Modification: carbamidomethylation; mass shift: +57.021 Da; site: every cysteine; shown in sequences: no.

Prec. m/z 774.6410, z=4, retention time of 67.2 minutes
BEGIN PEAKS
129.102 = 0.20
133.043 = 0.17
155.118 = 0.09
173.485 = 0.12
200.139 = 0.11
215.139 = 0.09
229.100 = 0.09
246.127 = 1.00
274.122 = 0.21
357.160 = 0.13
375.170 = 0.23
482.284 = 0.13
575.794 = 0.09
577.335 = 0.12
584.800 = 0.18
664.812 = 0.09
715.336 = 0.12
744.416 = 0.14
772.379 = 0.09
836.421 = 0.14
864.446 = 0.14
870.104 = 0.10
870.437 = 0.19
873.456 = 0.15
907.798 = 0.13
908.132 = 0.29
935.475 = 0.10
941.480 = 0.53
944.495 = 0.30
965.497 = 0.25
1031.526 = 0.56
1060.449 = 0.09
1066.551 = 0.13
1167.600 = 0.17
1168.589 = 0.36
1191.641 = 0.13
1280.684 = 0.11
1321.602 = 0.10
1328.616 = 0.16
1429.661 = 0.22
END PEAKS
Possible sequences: {"CLTLTPRPATEAELLTCHSAEYVGHLR": "high, 90%"}
PTMs: only the fixed ones
Elemental formula: C133H215N39O42S2
Monoisotopic mass: 3094.5328 Da
Error: +0.7 ppm
Intensity explained: 74%
Bond coverage: 12 of 26
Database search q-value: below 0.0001
Protein's organism: Homo sapiens
Observed mass: 3094.535 Da
Fragment matches:
a1	133.043
int LT	215.139
a2	246.127
b2	274.122
b3-H2O	357.160
b3	375.170
y4	482.284
y10-H2O 2+	575.794
y10 2+	584.800
y11 2+	664.812
y12 2+	715.336
y6	744.416
y22 3+	836.421
y23 3+	870.104
y23 3+ 13C	870.437
y7	873.456
y24 3+	907.798
y24 3+ 13C	908.132
y25 3+	941.480
y8	944.495
y9	1031.526
y10	1168.589
y11	1328.616
y12	1429.661

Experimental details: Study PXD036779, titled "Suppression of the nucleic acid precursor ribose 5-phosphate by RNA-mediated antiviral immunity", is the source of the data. The sample under study is from Homo sapiens. GFP-Trap capture from RIPA lysates; TCEP/CAA reduction-alkylation, trypsin digestion; nanoLC on Acclaim PepMap C18 (50 cm), 98 min gradient; Orbitrap Fusion Tribrid, DDA; Byonic search for phosphosites. Conditions of this sample: strain: HEK293 (PKR suppressed); material: cells; time: 48 h after transfection; extract: GFP-Trap pull-down, tryptic digest. The sample was digested using trypsin. Tandem mass spectra were obtained on Orbitrap Fusion.